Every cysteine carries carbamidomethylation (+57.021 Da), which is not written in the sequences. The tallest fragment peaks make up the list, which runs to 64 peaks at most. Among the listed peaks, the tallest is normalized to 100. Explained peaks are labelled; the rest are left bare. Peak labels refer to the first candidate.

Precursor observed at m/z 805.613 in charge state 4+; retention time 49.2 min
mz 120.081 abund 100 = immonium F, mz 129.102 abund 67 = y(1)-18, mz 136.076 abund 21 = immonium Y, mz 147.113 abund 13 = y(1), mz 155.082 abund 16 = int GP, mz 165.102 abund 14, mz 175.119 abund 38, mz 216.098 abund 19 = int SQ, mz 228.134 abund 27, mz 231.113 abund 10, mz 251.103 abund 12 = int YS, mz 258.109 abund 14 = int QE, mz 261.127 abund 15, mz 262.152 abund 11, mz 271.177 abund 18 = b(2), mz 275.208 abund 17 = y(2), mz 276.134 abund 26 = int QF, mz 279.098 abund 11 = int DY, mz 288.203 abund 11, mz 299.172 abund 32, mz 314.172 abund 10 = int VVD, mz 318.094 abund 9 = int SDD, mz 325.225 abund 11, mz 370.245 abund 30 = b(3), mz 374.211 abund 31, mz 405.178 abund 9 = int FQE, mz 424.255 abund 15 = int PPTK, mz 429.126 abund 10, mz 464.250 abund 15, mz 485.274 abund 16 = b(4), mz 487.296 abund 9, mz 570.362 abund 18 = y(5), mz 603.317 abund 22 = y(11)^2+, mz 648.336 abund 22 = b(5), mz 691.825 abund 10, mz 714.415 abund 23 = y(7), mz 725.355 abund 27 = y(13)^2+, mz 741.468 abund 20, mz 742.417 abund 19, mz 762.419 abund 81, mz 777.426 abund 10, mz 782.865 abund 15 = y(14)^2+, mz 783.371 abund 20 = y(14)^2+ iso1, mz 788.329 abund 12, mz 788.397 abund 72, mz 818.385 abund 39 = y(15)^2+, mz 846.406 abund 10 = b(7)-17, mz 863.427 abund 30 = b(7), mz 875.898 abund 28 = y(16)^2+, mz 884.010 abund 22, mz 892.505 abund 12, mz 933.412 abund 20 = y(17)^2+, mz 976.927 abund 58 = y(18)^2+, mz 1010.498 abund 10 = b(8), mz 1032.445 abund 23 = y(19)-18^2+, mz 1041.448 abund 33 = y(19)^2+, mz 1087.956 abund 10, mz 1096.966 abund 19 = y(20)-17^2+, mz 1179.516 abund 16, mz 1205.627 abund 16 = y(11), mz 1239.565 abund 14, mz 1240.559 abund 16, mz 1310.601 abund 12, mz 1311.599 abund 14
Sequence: (+43.01)-KVVDYSQFQESDDADEDYGRDSGPPTKK
Probability correct: 0.99
Intensity explained: 60%; Backbone bonds with an ion: 18 of 27; From protein: Nuclear ubiquitous casein and cyclin-dependent kinase substrate 1 (NUCKS1, Q9H1E3); Protein positions: 9-36; Organism: Homo sapiens; Stretches of unproven order: K1-V2, S6-Q7, E16-D17, Y18-D21, S22-G23, P24-T26

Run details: The sample was obtained from Homo sapiens. Experimental condition: clinical group: histologically normal; time: fetal; material: heart; extract: basic reversed-phase peptide fractionation; method: basic reversed-phase fractionation, LTQ Orbitrap Elite; fraction: 06. Protease: trypsin. Peptide fragmentation: HCD.